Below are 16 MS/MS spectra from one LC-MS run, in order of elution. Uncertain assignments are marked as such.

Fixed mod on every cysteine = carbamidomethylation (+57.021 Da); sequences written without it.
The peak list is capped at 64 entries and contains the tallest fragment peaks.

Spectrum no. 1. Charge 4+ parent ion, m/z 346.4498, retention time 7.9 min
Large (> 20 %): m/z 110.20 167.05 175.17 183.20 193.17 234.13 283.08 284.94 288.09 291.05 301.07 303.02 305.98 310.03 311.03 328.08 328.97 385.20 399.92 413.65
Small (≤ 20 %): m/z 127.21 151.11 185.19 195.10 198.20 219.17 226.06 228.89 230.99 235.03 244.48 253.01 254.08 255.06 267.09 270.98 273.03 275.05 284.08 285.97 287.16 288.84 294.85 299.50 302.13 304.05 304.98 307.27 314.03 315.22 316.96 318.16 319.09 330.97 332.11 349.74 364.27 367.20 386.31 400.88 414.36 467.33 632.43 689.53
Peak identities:
m/z 175.17: y1
m/z 288.09: y2
m/z 385.20: y3
m/z 632.43: b6
m/z 413.65: b8 2+
m/z 267.09: b3-H2O
m/z 110.20: imm. H
m/z 386.31: y3 M+1
Shortlist:
  AGRPLHGHATPIR: 85%

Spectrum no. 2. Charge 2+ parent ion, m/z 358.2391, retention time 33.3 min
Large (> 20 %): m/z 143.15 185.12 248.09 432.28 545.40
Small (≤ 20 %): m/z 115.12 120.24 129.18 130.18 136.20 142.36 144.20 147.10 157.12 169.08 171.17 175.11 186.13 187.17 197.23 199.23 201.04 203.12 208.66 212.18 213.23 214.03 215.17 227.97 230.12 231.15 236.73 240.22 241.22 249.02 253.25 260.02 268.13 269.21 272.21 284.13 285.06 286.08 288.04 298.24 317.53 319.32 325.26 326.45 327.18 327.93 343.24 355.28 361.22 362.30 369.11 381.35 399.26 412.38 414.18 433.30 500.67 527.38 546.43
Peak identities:
m/z 147.10: y1
m/z 248.09: y2
m/z 361.22: y3
m/z 432.28: y4
m/z 545.40: y5
m/z 171.17: b2
m/z 284.13: b3
m/z 129.18: y1-H2O
m/z 230.12: y2-H2O
m/z 343.24: y3-H2O
m/z 527.38: y5-H2O
m/z 143.15: a2
m/z 362.30: y3 M+1
m/z 433.30: y4 M+1
m/z 546.43: y5 M+1
Shortlist:
  AVLALTK: 85%

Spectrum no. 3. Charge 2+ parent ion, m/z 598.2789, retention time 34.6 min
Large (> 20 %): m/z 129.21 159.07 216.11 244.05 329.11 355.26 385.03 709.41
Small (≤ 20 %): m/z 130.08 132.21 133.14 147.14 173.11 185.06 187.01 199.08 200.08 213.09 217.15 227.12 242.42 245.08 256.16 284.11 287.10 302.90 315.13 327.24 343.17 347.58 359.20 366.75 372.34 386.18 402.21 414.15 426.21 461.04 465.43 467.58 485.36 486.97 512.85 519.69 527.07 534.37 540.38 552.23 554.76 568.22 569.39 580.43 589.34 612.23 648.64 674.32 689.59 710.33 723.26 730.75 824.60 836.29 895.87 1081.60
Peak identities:
m/z 329.11: y3
m/z 612.23: y6
m/z 709.41: y7
m/z 824.60: y8
m/z 244.05: b2
m/z 372.34: b3
m/z 426.21: y4-H2O
m/z 216.11: a2
m/z 355.26: y7 2+ or b3-NH3
m/z 589.34: precursor-H2O 2+
m/z 159.07: imm. W
m/z 710.33: y7 M+1
Shortlist:
  GWQDPPADGPR: 90%

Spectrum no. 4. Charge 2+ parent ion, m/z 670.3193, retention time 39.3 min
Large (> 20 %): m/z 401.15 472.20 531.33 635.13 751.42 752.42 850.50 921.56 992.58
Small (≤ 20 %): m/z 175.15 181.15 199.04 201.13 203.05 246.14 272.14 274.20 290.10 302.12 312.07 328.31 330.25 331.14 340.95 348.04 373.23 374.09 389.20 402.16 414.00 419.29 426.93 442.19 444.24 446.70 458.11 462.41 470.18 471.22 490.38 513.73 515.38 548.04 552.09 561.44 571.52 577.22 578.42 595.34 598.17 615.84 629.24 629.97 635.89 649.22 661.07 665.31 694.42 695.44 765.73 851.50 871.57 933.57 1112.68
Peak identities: no ion series assigned
Shortlist: not identified

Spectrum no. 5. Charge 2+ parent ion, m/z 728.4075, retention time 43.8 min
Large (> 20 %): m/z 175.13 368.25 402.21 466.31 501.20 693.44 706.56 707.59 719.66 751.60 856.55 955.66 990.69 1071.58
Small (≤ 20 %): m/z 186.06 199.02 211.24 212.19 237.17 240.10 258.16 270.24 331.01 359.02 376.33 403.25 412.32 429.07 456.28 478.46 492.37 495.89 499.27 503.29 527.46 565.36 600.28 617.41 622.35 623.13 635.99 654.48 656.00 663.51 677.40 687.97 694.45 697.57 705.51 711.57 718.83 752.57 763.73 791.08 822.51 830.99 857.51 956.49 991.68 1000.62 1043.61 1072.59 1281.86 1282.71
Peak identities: no ion series assigned
Shortlist: no reliable match

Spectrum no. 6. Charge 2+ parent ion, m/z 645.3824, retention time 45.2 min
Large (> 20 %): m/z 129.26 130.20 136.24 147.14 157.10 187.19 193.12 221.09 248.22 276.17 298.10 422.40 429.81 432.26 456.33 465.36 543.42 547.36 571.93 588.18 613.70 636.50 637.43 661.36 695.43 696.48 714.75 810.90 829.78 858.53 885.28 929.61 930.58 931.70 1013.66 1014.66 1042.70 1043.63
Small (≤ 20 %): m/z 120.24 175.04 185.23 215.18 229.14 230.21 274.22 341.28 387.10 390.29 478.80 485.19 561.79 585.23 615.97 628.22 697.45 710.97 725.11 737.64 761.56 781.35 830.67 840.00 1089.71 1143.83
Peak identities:
m/z 147.14: y1
m/z 248.22: y2
m/z 432.26: y4
m/z 781.35: y7
m/z 695.43: b7
m/z 858.53: b8
m/z 429.81: b8 2+
m/z 929.61: b9
m/z 465.36: b9 2+
m/z 1042.70: b10
m/z 1143.83: b11
m/z 230.21: y2-H2O
m/z 129.26: a1
m/z 636.50: precursor-H2O 2+
m/z 136.24: imm. Y
m/z 930.58: b9 M+1
m/z 1043.63: b10 M+1
Shortlist:
  RPALASVYALTK: 75%

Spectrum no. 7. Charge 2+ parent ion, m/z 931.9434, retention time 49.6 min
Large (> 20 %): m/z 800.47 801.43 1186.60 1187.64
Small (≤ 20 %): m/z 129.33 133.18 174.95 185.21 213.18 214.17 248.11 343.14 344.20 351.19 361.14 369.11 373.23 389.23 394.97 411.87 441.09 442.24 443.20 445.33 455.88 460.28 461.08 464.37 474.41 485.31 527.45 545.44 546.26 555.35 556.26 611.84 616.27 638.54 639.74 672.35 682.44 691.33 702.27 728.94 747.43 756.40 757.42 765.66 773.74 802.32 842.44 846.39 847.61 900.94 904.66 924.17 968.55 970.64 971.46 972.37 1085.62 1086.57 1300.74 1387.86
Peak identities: no ion series assigned
Shortlist: unassigned

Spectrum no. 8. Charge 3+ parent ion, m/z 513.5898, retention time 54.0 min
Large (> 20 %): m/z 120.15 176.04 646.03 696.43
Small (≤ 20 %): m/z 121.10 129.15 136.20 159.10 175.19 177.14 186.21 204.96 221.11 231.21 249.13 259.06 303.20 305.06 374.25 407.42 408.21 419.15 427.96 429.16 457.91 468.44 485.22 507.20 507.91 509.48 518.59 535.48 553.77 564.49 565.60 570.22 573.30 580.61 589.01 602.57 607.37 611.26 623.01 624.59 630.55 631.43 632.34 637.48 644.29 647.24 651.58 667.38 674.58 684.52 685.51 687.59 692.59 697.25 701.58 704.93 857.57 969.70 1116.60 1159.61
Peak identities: no ion series assigned
Shortlist: none found

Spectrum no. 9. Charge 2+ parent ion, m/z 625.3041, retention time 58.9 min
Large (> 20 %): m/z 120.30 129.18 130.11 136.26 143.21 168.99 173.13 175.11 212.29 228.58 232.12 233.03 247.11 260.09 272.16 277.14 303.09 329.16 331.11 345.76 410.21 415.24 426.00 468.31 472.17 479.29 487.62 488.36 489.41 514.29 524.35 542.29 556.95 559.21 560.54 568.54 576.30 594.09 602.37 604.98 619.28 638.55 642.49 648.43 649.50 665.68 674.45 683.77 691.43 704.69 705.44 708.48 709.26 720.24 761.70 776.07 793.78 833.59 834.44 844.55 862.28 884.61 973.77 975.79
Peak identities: no ion series assigned
Shortlist: unknown

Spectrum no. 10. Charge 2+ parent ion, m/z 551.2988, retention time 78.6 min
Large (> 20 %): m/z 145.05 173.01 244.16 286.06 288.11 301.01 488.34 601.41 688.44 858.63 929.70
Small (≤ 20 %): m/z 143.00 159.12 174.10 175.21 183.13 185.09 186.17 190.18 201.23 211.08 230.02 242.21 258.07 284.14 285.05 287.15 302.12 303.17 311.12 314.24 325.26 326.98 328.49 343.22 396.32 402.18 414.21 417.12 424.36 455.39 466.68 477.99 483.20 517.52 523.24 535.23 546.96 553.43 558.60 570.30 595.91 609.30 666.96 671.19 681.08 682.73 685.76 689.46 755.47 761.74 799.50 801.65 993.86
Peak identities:
m/z 175.21: y1
m/z 288.11: y2
m/z 688.44: y6
m/z 801.65: y7
m/z 301.01: b3
m/z 414.21: b4
m/z 284.14: b3-NH3
m/z 396.32: b4-H2O
m/z 570.30: a6
m/z 689.46: y6 M+1
Shortlist:
  NGEILATDIR: 50%

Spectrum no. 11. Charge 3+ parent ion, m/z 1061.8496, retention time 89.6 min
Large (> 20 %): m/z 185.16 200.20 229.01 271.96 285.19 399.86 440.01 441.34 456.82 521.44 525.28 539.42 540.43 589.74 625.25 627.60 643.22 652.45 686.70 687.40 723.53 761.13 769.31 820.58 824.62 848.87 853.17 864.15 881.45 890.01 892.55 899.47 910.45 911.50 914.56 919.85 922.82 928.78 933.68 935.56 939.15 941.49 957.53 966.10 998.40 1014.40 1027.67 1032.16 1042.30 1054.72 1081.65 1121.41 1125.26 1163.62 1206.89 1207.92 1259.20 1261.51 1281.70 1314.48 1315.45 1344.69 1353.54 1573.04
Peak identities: no ion series assigned
Shortlist: no peptide assigned

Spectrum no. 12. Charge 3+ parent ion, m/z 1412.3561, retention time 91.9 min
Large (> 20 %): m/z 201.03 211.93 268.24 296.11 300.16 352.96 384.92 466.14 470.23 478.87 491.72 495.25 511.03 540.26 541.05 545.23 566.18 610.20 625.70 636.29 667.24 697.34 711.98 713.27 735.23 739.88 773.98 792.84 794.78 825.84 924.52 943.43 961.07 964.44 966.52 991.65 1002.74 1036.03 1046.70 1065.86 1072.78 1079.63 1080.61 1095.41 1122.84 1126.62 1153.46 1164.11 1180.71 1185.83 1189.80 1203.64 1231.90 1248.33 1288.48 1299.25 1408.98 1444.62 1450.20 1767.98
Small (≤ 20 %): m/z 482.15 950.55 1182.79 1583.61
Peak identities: no ion series assigned
Shortlist: not identified

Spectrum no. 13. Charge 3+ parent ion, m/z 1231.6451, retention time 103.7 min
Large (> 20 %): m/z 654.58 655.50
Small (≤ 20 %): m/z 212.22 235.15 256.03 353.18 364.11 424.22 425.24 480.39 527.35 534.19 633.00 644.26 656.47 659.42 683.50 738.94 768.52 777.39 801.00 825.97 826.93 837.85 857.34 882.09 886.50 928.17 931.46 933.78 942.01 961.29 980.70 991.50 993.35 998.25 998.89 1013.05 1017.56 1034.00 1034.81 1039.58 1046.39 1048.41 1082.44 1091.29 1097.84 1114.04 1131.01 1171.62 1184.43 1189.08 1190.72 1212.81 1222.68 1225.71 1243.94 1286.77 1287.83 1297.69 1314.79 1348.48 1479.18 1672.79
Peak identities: no ion series assigned
Shortlist: no reliable match

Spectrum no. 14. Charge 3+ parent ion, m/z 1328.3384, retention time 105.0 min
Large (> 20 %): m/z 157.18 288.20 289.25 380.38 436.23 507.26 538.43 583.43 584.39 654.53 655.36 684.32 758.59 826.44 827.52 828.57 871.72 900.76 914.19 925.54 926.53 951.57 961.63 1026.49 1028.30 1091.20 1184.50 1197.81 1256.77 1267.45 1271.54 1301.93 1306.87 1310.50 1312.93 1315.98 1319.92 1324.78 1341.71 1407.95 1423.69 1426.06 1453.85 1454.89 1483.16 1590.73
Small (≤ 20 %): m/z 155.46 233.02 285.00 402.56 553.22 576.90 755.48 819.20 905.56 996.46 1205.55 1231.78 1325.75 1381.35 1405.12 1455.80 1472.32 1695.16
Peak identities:
m/z 289.25: y2
m/z 436.23: y3
m/z 583.43: y4
m/z 654.53: y5
m/z 826.44: y7
m/z 925.54: y8
m/z 1026.49: y9
m/z 1324.78: y12
m/z 1423.69: y13
m/z 1453.85: b14
m/z 996.46: b18 2+
m/z 157.18: y1-H2O
m/z 1306.87: y12-H2O
m/z 288.20: b3-H2O
m/z 655.36: y5 M+1
m/z 926.53: y8 M+1
m/z 1325.75: y12 M+1
m/z 1454.89: b14 M+1
Shortlist:
  FTGIIETHGAEAILPYNYLGNEGVVQGLTVGDAFFNR: 90%

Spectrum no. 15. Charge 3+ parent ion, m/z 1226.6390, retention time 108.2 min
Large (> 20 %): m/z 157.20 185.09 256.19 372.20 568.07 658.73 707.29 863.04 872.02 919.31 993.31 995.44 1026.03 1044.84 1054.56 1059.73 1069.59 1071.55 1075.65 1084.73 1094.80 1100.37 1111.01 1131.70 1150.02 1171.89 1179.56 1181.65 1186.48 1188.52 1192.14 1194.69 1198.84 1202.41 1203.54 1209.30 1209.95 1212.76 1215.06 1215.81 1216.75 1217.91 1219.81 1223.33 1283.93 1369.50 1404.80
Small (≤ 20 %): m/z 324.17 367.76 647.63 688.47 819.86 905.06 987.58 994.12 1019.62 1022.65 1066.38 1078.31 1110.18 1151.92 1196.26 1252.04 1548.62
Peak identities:
m/z 993.31: y18 2+
m/z 1100.37: y20 2+
m/z 185.09: b2
m/z 256.19: b3
m/z 324.17: b6 2+
m/z 1131.70: b10
m/z 372.20: y3-H2O
m/z 157.20: a2
m/z 1151.92: b20-H2O 2+ or b20-NH3 2+
Shortlist:
  AIAIYDILEENSFTIPERDEGPYGLVLGLVENK: 60%

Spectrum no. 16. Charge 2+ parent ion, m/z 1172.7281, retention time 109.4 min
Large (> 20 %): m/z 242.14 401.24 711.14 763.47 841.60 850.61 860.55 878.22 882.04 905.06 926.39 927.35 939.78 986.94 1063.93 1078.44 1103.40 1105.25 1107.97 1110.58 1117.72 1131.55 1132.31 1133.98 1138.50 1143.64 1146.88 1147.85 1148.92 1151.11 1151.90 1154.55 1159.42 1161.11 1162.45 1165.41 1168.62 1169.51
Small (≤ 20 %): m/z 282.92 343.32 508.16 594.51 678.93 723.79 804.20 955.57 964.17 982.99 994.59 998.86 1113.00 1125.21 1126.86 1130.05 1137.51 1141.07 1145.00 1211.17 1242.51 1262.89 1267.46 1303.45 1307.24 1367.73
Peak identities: no ion series assigned
Shortlist: unknown

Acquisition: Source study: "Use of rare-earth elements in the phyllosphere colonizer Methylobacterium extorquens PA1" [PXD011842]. Source organism: Methylorubrum extorquens PA1. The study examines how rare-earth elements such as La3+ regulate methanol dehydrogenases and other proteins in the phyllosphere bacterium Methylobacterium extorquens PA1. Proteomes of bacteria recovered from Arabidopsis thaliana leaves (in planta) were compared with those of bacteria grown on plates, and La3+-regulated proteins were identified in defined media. The sample: strain: PA1; material: bacterial cells. The peptides come from proteins digested with trypsin. Mass spectrometer: Orbitrap Fusion. Fragmentation method: HCD. Low-resolution MS/MS; allow 0.5 m/z on fragment masses.